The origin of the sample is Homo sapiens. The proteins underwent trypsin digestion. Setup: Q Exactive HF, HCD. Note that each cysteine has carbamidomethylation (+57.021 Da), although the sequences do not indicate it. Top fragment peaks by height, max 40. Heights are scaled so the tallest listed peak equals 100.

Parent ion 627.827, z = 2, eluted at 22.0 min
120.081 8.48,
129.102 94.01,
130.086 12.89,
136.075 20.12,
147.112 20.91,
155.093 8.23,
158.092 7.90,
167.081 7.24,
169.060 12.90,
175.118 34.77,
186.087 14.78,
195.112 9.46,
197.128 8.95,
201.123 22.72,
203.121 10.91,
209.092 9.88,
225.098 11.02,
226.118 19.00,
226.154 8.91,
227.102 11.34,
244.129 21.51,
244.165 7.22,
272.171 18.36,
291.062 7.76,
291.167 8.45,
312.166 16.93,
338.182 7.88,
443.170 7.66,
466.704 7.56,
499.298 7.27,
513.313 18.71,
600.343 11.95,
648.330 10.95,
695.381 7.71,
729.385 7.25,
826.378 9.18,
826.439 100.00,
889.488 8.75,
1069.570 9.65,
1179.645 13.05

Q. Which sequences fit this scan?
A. GQDKPESLQPR
Estimated confidence: 0.99

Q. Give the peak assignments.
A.
m/z 158.092: a_2
m/z 169.060: b_2-NH3
m/z 175.118: y_1
m/z 186.087: b_2
m/z 272.171: y_2
m/z 513.313: y_4
m/z 600.343: y_5
m/z 729.385: y_6
m/z 826.439: y_7
m/z 1069.570: y_9

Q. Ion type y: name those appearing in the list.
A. y1, y2, y4, y5, y6, y7 and y9.